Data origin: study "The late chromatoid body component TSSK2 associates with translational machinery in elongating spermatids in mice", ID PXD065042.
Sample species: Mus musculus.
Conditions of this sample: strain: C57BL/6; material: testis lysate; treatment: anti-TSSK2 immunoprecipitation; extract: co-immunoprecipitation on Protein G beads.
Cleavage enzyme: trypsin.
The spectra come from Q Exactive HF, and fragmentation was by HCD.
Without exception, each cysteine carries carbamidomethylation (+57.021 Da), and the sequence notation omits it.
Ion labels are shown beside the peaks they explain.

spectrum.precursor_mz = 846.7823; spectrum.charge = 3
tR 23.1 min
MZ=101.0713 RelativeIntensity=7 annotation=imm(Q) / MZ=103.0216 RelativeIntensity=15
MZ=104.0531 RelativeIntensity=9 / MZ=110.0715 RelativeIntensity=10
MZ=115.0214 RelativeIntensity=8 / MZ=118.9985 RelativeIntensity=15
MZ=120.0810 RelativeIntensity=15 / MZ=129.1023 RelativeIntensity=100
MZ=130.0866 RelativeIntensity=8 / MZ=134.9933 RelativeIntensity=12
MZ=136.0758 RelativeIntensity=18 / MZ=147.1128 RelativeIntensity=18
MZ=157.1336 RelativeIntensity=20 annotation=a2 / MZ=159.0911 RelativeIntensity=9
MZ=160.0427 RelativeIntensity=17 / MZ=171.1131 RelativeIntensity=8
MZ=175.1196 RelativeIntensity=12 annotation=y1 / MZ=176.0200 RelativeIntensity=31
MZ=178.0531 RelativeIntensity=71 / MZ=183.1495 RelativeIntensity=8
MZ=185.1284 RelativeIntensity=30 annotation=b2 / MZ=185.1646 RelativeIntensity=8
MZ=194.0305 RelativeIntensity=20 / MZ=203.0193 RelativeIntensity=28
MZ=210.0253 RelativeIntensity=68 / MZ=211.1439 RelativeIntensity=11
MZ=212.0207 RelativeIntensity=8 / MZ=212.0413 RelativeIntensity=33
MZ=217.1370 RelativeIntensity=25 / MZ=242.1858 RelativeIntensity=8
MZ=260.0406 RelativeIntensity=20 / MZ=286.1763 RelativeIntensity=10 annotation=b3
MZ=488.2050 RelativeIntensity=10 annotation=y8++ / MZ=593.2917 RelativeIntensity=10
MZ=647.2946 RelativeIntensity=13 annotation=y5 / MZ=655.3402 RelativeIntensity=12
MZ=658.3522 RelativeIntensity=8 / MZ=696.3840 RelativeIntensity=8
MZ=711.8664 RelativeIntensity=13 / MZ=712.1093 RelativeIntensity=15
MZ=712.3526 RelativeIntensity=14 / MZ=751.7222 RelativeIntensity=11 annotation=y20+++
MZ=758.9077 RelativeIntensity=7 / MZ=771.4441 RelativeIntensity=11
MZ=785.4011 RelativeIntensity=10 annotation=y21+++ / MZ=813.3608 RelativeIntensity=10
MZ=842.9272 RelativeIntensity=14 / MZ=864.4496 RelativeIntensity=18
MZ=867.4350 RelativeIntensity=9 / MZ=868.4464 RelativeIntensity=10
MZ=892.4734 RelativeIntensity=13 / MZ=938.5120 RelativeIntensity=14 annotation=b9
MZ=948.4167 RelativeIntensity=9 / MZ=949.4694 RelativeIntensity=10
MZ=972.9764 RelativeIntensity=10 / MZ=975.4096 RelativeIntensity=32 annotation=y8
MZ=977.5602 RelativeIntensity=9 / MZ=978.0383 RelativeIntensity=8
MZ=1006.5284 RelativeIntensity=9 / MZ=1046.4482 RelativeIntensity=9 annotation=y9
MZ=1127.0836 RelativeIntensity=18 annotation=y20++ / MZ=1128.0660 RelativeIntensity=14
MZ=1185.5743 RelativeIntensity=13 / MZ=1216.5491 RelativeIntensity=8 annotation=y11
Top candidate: ALTPLVDEVKQKGLAPACPSCQR
Probability: 0.90
Next best: none close
PTMs: only the fixed ones | Elemental formula: C108H184N32O34S2 | Mass error: +6.2 ppm | Explained intensity: 19% | Bond coverage: 8 of 22 | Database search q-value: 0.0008 | Species: Mus musculus | Measured neutral mass: 2537.325 Da | Order not shown by the fragments: A1-L2, P4-V9, K10-K12, G13-L14, P16-C18, P19-Q22